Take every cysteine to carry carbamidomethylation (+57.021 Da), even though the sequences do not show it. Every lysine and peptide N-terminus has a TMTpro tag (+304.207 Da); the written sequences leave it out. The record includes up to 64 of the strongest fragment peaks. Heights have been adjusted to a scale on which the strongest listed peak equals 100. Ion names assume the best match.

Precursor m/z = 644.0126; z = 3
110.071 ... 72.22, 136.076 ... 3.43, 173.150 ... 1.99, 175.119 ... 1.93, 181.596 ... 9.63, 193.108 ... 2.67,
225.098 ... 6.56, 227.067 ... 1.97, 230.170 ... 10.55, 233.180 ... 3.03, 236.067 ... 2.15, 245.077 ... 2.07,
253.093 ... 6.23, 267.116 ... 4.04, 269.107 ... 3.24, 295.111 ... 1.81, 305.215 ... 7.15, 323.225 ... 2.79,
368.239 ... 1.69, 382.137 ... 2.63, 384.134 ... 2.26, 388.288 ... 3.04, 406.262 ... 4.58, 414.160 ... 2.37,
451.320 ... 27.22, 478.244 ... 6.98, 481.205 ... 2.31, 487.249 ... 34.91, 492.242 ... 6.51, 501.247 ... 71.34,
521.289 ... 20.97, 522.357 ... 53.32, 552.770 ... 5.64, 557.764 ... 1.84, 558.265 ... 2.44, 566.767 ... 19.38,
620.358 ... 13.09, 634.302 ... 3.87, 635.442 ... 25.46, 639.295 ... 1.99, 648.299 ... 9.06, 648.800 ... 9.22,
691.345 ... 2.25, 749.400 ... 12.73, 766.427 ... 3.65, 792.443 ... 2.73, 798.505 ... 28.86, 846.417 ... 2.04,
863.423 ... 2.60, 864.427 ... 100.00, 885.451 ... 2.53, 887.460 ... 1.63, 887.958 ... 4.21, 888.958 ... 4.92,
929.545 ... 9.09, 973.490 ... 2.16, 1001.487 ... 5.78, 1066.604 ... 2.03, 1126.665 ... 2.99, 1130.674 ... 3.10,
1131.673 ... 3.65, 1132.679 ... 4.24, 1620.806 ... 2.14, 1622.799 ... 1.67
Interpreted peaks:
864.43 → b5
110.07 → imm. H
501.25 → b6(2+)
522.36 → y2
798.51 → y4
451.32 → y1
635.44 → y3
521.29 → b2
566.77 → b7(2+)
620.36 → b3
749.40 → b4
648.80 → b8(2+) iso1
929.55 → y5
648.30 → b8(2+)
305.22 → cleaved tag
225.10 → int DH-28
492.24 → b6-18(2+)
253.09 → int DH
1001.49 → b6
406.26 → b1
267.12 → int MY-28
136.08 → imm. Y
269.11 → int HM
382.14 → int EDH
558.27 → b7-18(2+) iso1
481.21 → int VEDH
384.13 → int DHM
973.49 → a6
245.08 → int ED
846.42 → b5-18
1066.60 → y6
639.30 → b8-18(2+)
227.07 → int ED-18
557.76 → b7-18(2+)
295.11 → int MY
Peptide matches:
* TDVEDHMYIAK, 99%
Chemical formula: C73[13C]14H138N16[15N]4O26S | Theoretical neutral mass: 1929.0163 Da | Mass error: -0.2 ppm | Share of listed intensity explained: 80% | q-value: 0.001 | Species: Mus musculus | Order taken from the database: none

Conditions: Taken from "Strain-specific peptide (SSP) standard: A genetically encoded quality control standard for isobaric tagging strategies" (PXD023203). The sample under study is from Mus musculus. Conditions of this sample: material: liver; mixed channels: liver from 8 mouse strains (129S1/SvImJ, A/J, C57BL/6J, CAST/EiJ, NOD/ShiLtJ, NZO/HlLtJ, PWK/PhJ, WSB/EiJ). Cleaved with trypsin. Instrument: Orbitrap Eclipse; fragmentation: HCD.